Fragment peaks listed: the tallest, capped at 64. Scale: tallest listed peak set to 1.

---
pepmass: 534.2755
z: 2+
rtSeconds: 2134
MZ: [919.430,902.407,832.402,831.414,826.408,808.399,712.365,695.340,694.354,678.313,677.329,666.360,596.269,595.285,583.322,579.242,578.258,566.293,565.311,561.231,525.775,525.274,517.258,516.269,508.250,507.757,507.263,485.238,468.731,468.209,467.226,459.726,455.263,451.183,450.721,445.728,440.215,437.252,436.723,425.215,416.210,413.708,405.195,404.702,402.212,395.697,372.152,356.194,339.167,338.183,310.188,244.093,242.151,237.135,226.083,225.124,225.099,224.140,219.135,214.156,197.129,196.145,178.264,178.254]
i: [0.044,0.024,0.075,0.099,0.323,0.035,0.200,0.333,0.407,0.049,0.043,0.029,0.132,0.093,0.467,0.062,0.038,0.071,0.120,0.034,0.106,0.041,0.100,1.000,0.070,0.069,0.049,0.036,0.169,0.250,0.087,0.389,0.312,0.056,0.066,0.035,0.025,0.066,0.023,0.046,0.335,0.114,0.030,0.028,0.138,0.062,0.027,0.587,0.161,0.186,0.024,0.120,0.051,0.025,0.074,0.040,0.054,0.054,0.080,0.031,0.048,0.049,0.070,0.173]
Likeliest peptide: QLNEQVHSL [99%]
Mods: none
Explained intensity: 70%
Bond coverage: 7 of 8
Protein: Microtubule-associated protein RP/EB family member 2 (MAPRE2, Q15555)
Location: 246-254
Species: Homo sapiens
Observed mass: 1066.536 Da
Peak identities: 219.135 = y2, 455.263 = y4, 583.322 = y5, 826.408 = y7, 413.708 = y7++, 242.151 = b2, 356.194 = b3, 485.238 = b4, 712.365 = b6, 425.215 = b7++, 468.731 = b8++, 437.252 = y4-H2O, 565.311 = y5-H2O, 566.293 = y5-NH3, 808.399 = y7-H2O, 404.702 = y7-H2O++, 405.195 = y7-NH3++, 224.140 = b2-H2O, 225.124 = b2-NH3, 338.183 = b3-H2O, 339.167 = b3-NH3, 467.226 = b4-H2O, 468.209 = b4-NH3, 595.285 = b5-H2O, 596.269 = b5-NH3, 694.354 = b6-H2O, 695.340 = b6-NH3, 831.414 = b7-H2O, 832.402 = b7-NH3, 416.210 = b7-H2O++, 919.430 = b8-NH3, 459.726 = b8-H2O++, 214.156 = a2, 525.274 = p-H2O++, 225.099 = int(HS), 226.083 = int(NE-H2O), 237.135 = int(VH), 244.093 = int(NE), 372.152 = int(NEQ)

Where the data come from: The sample derives from Homo sapiens. The peptides were not produced by a protease digestion step. Mass spectrometer Orbitrap Fusion Lumos, fragmentation CID.